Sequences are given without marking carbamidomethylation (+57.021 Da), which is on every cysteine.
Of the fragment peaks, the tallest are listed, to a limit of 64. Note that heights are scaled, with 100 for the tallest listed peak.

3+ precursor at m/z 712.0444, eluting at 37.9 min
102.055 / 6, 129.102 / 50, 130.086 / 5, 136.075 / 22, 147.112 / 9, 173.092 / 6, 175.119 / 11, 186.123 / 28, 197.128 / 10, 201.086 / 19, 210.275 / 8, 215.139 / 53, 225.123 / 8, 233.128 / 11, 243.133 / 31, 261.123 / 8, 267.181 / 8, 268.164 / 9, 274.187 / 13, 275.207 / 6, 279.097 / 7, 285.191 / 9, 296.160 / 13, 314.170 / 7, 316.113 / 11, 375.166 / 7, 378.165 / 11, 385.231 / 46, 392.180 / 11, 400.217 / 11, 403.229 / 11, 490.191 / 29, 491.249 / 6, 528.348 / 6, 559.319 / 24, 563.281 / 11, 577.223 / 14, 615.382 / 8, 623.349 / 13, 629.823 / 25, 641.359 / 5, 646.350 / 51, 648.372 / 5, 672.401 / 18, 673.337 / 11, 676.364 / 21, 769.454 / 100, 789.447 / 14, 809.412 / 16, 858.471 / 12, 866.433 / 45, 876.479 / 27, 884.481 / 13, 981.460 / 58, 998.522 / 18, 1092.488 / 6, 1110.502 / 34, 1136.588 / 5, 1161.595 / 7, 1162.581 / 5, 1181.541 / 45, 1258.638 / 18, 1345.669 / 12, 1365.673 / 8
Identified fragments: none made
Rank 1: not identified
Observed mass: 2133.111 Da

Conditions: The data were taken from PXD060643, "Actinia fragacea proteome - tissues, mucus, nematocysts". Biological source: Actinia fragacea. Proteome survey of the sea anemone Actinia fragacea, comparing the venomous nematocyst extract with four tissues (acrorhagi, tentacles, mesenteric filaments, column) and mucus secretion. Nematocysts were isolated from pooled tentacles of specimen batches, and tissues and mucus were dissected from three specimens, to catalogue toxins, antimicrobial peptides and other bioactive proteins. The sample: material: nematocysts; extract: SDT buffer protein extract, trypsin digest. Enzyme: trypsin. Instrument: Q Exactive HF.